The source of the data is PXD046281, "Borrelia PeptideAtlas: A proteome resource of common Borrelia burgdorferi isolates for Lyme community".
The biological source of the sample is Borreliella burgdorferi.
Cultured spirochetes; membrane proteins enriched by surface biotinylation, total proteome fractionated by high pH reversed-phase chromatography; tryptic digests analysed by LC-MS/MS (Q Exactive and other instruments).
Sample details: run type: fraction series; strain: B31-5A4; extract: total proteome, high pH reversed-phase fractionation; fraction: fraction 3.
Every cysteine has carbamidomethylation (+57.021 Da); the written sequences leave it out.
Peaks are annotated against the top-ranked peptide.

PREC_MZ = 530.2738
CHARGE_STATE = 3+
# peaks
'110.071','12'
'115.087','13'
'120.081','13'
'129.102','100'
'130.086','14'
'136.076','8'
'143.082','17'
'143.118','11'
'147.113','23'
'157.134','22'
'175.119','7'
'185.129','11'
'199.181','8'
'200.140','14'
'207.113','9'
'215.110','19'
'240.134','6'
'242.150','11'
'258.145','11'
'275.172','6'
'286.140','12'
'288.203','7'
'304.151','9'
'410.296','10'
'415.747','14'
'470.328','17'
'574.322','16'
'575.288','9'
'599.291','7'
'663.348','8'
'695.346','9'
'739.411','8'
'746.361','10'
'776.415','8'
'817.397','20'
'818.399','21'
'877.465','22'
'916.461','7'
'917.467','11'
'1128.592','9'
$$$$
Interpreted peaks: -
ID: no confident match